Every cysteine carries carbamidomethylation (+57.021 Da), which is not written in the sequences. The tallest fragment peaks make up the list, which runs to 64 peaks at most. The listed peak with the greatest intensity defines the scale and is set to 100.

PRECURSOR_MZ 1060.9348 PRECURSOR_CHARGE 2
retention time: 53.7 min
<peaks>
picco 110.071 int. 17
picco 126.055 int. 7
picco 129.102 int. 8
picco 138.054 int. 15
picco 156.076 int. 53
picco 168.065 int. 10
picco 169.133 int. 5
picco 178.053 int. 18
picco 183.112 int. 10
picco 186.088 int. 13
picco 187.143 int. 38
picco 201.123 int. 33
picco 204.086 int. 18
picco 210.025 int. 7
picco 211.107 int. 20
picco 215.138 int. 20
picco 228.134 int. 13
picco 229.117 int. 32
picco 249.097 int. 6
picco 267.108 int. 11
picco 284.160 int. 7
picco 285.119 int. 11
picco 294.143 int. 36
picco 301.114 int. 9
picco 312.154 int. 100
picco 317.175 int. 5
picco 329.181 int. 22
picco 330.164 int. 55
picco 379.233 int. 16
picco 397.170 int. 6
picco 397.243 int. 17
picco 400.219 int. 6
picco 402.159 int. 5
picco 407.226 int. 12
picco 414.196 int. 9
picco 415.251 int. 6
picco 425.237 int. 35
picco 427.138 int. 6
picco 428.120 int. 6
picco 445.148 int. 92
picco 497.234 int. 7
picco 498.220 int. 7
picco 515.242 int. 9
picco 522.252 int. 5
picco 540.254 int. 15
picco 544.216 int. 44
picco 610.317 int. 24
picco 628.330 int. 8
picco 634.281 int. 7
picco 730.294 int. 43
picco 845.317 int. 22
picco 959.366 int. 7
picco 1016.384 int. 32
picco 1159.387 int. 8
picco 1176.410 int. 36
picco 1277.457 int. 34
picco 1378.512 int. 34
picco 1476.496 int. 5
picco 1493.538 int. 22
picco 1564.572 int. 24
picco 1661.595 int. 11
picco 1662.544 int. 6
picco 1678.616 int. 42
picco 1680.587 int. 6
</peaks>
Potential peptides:
  EVTINADTTCGNDWVCEH 0.99
Molecular formula: C86H129N25O34S2; Monoisotopic mass: 2119.8575 Da
Matched peaks: 156.076 (y1), 285.119 (y2), 445.148 (y3), 544.216 (y4), 730.294 (y5), 845.317 (y6), 959.366 (y7), 1016.384 (y8), 1176.410 (y9), 1277.457 (y10), 1378.512 (y11), 1493.538 (y12), 1564.572 (y13), 1678.616 (y14), 229.117 (b2), 330.164 (b3), 628.330 (b6), 267.108 (y2-H2O), 427.138 (y3-H2O), 1159.387 (y9-NH3), 1476.496 (y12-NH3), 1661.595 (y14-NH3), 211.107 (b2-H2O), 312.154 (b3-H2O), 425.237 (b4-H2O), 610.317 (b6-H2O), 201.123 (a2), 186.088 (internal-NA), 187.143 (internal-TI-CO), 215.138 (internal-TI), 228.134 (internal-IN), 301.114 (internal-NAD), 329.181 (internal-TIN), 400.219 (internal-TINA), 402.159 (internal-NADT), 414.196 (internal-INAD), 110.071 (imm. H)

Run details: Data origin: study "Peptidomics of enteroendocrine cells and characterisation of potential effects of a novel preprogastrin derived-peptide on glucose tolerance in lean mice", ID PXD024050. Species sampled: Mus musculus. The analysis was done without digesting the sample with a protease. The data come from Q Exactive.